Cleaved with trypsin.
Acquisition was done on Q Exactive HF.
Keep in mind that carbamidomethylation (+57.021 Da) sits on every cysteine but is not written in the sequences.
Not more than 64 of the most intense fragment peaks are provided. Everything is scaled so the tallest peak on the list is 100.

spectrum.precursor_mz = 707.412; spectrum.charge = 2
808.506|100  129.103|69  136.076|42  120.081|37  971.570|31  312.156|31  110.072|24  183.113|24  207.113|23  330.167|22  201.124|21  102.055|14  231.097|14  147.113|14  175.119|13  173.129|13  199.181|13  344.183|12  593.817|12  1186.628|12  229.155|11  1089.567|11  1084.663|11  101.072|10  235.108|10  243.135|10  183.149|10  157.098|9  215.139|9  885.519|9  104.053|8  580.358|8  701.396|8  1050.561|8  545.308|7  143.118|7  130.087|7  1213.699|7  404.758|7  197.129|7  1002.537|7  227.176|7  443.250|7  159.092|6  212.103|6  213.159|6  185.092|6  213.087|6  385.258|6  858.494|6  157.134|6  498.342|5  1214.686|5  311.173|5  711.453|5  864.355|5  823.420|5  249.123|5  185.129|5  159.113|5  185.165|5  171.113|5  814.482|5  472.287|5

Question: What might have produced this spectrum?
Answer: VTELYPNVLRPL, probability 99%

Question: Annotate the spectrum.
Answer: imm(E) 102.06, imm(Y) 136.08, a2 173.13, b2-H2O 183.11, internal VL-CO 185.17, b2 201.12, internal PN 212.10, internal TE-H2O 213.09, internal VL 213.16, internal EL-CO 215.14, y2 229.16, internal TE 231.10, internal EL 243.14, internal PNV 311.17, b3-H2O 312.16, b3 330.17, internal TEL 344.18, y3 385.26, y7 2+ 404.76, b4 443.25, y4 498.34, internal PNVLR 580.36, y6 711.45, y7 808.51, y8 971.57, y9 1084.66, y10 1213.70

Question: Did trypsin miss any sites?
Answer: Missed cleavages: none.

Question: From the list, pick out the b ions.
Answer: b2, b3 and b4.